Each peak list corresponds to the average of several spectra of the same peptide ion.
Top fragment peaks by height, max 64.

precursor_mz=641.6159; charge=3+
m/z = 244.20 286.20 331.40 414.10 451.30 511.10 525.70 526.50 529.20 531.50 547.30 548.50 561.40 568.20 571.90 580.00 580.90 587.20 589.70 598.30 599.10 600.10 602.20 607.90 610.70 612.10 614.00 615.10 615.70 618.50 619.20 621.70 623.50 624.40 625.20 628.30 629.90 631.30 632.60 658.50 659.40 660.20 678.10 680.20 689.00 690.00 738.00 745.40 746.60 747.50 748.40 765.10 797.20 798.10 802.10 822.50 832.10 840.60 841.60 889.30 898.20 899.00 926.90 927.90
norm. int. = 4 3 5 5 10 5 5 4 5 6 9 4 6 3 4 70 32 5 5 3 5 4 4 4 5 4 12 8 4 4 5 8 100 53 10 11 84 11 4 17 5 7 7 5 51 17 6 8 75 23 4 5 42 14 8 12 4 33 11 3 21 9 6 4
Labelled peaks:
561.40  y5
658.50  y6 +P
745.40  y7 +S
451.30  y8++ +R
580.00  y10++ +PC[Carbamidomethyl]
623.50  y11++ +S
689.00  y12++ +M
746.60  y13++ +D
797.20  y14++ +T
840.60  y15++ +S
898.20  y16++ +D
244.20  b3 +AGD
547.30  b6 +STD
678.10  b7 +M
589.70  b11++
529.20  b6-H2O
660.20  b7-H2O
659.40  y6 M+1
Best match: AGDSTDMSPC[Carbamidomethyl]RSPSTTPR
Match confidence: confident
Modified residues: carbamidomethylation on C10
Elemental formula: C74H123N25O31S2
Calculated mass: 1921.8258 Da
Intensity explained: 51%
Bonds covered: 11 of 17
Source protein: Ras-specific guanine nucleotide-releasing factor 2 (Rasgrf2, Q99JE4)
Organism: Rattus norvegicus
Residues the ladder does not order: A1-G2, P9-C10, S14-R18

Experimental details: Taxon: Rattus norvegicus. Fragmentation method: CID. Low-resolution MS/MS; allow 0.5 m/z on fragment masses.